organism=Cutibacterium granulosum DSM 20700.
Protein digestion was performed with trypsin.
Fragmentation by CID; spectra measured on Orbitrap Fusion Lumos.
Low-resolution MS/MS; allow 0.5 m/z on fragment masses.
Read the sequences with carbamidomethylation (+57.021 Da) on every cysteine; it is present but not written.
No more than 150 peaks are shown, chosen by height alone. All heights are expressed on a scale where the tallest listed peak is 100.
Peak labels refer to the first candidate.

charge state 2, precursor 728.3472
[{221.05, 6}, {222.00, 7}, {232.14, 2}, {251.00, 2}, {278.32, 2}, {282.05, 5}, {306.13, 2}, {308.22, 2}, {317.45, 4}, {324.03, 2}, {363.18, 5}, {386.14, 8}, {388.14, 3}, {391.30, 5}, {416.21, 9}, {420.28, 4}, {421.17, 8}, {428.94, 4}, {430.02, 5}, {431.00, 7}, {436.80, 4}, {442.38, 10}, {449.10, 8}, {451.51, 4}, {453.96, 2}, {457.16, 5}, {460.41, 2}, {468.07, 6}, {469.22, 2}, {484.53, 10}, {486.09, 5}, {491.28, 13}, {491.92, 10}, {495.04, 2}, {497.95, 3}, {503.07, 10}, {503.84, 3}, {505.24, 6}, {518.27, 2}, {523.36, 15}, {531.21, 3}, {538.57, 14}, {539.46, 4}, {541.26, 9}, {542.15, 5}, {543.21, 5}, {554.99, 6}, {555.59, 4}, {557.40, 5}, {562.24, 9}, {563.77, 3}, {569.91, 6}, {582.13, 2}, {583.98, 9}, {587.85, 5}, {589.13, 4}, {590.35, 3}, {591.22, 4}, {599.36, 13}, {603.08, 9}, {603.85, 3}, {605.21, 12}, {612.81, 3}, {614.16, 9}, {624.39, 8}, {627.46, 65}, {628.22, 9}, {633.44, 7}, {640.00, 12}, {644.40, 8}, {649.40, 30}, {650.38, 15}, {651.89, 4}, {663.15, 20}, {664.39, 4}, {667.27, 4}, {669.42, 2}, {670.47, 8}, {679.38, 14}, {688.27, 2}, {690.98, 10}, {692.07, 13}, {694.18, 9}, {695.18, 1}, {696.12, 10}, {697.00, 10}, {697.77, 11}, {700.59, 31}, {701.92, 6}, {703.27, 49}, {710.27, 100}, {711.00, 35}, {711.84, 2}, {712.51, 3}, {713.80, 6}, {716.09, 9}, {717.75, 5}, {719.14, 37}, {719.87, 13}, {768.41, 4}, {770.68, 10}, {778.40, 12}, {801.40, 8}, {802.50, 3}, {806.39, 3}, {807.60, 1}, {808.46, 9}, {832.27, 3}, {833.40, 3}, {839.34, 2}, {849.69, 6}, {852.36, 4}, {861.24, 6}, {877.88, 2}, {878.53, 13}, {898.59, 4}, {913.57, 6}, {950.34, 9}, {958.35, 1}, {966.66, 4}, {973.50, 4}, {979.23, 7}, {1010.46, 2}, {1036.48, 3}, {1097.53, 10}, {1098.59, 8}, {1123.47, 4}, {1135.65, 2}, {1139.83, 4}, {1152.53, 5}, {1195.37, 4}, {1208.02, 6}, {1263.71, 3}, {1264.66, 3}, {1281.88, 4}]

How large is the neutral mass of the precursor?
The m/z less the proton mass (1.00728), all multiplied by 2, is 1454.680 Da.

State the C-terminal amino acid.
It is arginine (R).

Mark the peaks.
420.28 = y4, 491.28 = y5 +A, 649.40 = y7 +AS, 778.40 = y8 +E, 950.34 = y10 +TA, 1097.53 = y11 +F, 627.46 = y12 2+ +R, 878.53 = b8, 1036.48 = b10 +SA, 1123.47 = b11 +S, 719.14 = precursor-H2O 2+, 1098.59 = y11 13C

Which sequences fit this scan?
SDRFTAEASASASR 99%